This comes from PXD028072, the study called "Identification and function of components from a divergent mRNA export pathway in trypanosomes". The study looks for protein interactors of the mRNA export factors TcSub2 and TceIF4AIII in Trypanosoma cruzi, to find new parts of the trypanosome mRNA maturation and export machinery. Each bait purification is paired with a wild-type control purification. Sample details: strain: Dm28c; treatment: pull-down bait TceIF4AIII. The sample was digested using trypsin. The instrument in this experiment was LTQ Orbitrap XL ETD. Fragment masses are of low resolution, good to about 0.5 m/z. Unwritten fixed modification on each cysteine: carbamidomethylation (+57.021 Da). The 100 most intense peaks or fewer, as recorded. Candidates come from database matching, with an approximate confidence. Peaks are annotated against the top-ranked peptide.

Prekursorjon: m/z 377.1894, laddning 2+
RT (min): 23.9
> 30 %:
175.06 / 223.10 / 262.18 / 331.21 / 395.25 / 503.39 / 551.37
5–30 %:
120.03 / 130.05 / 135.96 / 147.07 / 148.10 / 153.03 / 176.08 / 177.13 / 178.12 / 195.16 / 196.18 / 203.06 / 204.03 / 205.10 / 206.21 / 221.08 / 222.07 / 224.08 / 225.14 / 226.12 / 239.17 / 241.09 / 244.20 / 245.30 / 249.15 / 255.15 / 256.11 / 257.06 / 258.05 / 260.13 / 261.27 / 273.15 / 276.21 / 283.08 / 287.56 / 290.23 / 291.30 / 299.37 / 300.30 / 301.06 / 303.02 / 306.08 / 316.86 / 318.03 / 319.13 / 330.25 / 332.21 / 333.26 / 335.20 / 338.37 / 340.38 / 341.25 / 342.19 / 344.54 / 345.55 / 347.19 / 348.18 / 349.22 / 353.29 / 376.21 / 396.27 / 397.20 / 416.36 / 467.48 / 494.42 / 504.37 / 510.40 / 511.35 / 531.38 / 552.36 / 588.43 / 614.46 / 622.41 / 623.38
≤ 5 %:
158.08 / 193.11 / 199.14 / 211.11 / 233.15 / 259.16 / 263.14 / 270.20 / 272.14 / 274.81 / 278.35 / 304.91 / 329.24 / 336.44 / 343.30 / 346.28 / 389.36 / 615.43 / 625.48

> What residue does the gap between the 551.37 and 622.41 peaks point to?
A gap of 71.04 fits alanine (A), residue mass 71.04.

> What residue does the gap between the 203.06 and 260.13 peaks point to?
The peaks are 57.07 apart, matching glycine (G) with residue mass 57.02.

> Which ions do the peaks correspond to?
y3 +GYR at 395.25; y5 +GV at 551.37; y5 2+ at 276.21; y6 +A at 622.41; b2 +MA at 203.06; b3 +G at 260.13; y1 or a2 at 175.06; y3 isotope at 396.27; y5 isotope at 552.36; y6 isotope at 623.38

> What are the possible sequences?
1) MAGVGYR, probability 0.98

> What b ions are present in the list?
b2 and b3.

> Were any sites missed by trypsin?
None were missed.

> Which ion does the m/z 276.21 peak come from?
m/z 276.21 is y5 2+: the last 5 residues (GVGYR), charge 2+.